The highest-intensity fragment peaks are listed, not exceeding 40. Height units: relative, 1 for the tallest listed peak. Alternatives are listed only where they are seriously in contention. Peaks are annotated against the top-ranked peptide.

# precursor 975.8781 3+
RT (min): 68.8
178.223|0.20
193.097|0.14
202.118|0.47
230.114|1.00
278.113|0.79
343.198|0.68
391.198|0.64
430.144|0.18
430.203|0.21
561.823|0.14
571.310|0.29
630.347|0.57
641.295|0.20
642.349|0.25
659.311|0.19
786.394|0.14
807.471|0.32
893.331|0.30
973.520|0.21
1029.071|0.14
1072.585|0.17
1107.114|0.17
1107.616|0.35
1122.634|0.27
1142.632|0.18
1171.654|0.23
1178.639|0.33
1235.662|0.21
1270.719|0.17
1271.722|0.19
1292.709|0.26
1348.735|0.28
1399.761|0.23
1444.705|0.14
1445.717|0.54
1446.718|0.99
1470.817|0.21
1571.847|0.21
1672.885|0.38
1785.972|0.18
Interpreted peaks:
| m/z | ion |
|---|---|
| 230.114 | b2 |
| 343.198 | b3 |
| 630.347 | y5 |
| 202.118 | a2 |
| 1672.885 | y15 |
| 1107.616 | y21^2+ isotope |
| 571.310 | b5 |
| 1348.735 | y26^2+ |
| 642.349 | b6 |
| 1171.654 | y10 |
| 1399.761 | y12 |
| 1235.662 | y24^2+ |
| 1571.847 | y14 |
| 1470.817 | y13 |
| 973.520 | y8 |
| 1271.722 | y11 isotope |
| 1142.632 | y22^2+ |
| 1785.972 | y16 |
| 1270.719 | y11 |
| 1072.585 | y9 |
| 1107.114 | y21^2+ |
| 1029.071 | y19^2+ |
Suggested sequence: [Carbamidomethyl]-TALLDAAGVASLLTTAEVVVTEIPKEEK
Conf.: favoured

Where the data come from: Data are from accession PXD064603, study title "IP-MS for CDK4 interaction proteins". Sample from Homo sapiens. The sample: strain: HEK-293T; material: cells; genotype: Flag-CDK4 overexpression; treatment: anti-Flag immunoprecipitation; time: 48 h after transfection; extract: Flag M2-agarose pull-down, SDS-PAGE. Enzyme: trypsin. Fragmentation by HCD; spectra measured on Orbitrap Fusion Lumos.